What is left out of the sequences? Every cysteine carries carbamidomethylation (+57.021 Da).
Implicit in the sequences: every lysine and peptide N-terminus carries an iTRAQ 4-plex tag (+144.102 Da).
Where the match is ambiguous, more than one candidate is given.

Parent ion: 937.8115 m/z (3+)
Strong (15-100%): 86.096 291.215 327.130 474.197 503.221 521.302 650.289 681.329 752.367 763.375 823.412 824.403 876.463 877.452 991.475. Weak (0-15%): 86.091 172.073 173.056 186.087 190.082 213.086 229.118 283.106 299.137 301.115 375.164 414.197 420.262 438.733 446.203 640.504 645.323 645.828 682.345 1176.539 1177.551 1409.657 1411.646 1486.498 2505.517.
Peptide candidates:
#1 DDQFLLDGQLLPDNFIAACTEK, firm
Theoretical neutral mass: 2810.4040 Da
Backbone bonds with an ion: 13 of 21
Order not shown by the fragments: D1-D2, G8-L11, P12-I16
Annotation: y1+ 291.22, y2+ 420.26, y3+ 521.30, y4+ 681.33, y5+ 752.37, y6+ 823.41, y11+ 1409.66, b2+ 375.16, b3+ 503.22, b4+ 650.29, b5+ 763.38, b6+ 876.46, b7+ 991.48, int. DG 173.06, int. GQ 186.09, int. PD 213.09, int. LD 229.12, int. DGQ 301.12, int. PDN 327.13, int. LDGQ 414.20, int. PDNF 474.20, imm(L/I) 86.10

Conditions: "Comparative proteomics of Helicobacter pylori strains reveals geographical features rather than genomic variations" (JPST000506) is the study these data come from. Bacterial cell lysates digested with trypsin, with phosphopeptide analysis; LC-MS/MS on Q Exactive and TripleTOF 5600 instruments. Recorded for this sample: organism: Helicobacter pylori. Protease: trypsin.